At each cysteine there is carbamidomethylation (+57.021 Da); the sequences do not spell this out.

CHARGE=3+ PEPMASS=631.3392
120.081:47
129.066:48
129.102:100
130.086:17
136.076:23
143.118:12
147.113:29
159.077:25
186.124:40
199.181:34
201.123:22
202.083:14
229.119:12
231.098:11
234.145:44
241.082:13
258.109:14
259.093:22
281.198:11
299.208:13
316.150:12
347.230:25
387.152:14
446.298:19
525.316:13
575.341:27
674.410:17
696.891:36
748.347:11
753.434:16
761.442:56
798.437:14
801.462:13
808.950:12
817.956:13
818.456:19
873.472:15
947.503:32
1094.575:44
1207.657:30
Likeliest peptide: GAEELDKLFKAVEN[Deamidated]LSK
Est. probability: 99%
PTMs: deamidation on N14
Molecular formula: C84H138N20O29
Error: +1.0 ppm
Bonds covered: 7 of 16
Precursor neutral mass: 1890.996 Da
Assignments: 120.081: Imm-F | 129.066: b2 | 129.102: y1-H2O | 130.086: y1-NH3 | 147.113: y1 | 234.145: y2 | 258.109: b3 | 299.208: int. KAV | 316.150: int. N[Deamidated]LS | 347.230: y3 | 387.152: b4 | 696.891: y12^2 | 753.434: y13^2 | 808.950: y14-H2O^2 | 817.956: y14^2 | 818.456: y14^2 M+1

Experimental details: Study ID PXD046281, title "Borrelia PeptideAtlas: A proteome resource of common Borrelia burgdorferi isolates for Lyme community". Species: Borreliella burgdorferi.